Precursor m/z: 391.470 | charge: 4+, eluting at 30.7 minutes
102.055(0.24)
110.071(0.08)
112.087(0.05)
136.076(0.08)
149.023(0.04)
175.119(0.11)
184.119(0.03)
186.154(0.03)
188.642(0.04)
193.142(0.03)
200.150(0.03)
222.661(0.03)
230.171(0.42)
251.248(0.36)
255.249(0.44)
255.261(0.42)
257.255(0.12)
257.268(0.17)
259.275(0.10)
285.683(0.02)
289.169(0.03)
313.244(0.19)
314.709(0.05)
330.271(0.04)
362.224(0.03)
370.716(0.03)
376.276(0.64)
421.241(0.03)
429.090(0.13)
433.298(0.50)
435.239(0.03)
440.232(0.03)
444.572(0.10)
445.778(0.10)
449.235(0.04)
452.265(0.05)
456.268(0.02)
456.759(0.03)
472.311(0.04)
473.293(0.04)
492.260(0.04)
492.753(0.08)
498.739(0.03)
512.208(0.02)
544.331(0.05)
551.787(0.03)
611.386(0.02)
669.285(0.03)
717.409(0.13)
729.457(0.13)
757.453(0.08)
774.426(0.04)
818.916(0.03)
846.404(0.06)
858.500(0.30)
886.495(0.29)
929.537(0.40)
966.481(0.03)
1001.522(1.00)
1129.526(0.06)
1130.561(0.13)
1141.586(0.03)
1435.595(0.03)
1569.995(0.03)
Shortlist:
- NK(tmt)REEDEGK(tmt) (99%)
Modified residues: a TMT 6/10/11-plex tag on K2 and a TMT 6/10/11-plex tag on K9 | Calculated mass: 1561.8466 Da | Share of listed intensity explained: 52% | Bonds covered: 7 of 8 | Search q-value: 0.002 | From protein: Sodium/potassium-transporting ATPase subunit beta (A0A3Q2DP49) | Order not shown by the fragments: N1-K2
Annotation: b6 at 1001.522, y1 at 376.276, y2 at 433.298, whole tag at 230.171, a5 at 858.500, b5 at 886.495, imm E at 102.055, a4 at 729.457, b7 at 1130.561, b6-NH3(2+) at 492.753, b4 at 757.453, y3-H2O at 544.331, imm R-NH3 at 112.087, b3(2+) at 314.709, y1(2+) at 188.642, b6-H2O(2+) at 492.260, b2 at 472.311, b4-NH3(2+) at 370.716, b5-NH3(2+) at 435.239, b3-NH3 at 611.386

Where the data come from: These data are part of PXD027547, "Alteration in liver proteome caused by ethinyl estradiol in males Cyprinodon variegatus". Sample organism: Cyprinodon variegatus. The sample: run type: fraction series; material: liver; sex: male; TMT mix: 5 ethinyl estradiol 100 ng/L pools and 5 solvent control (DMSO) pools; time: 7 days exposure. Peptides were generated by digestion with trypsin. Instrument = LTQ Orbitrap Elite.